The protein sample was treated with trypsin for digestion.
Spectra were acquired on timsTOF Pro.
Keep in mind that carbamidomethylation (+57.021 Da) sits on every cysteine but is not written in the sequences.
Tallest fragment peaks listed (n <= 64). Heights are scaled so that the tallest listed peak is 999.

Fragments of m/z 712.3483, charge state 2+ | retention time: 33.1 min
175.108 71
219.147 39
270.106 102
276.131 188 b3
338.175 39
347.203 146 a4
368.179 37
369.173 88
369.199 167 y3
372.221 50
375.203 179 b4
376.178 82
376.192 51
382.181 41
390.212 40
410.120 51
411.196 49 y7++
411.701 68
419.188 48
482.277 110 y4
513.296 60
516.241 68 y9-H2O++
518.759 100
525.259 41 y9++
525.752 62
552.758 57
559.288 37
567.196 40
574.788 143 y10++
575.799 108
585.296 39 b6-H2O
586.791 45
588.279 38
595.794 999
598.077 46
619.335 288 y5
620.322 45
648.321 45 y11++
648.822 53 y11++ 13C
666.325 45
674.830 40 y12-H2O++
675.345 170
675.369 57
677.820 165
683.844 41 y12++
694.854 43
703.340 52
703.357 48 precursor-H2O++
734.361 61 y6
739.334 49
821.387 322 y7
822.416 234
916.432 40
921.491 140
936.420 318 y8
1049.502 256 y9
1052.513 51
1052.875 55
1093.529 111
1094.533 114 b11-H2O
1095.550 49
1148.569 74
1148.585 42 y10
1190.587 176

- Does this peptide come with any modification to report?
  No modifications to list.

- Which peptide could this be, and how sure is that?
  GAFVIDSDHLGHR [99%]

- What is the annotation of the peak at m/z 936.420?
  The signal at m/z 936.420 is annotated y8: the last 8 residues (DSDHLGHR), charge 1+.

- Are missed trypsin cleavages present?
  Missed sites: 0.

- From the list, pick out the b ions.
  b3 and b4.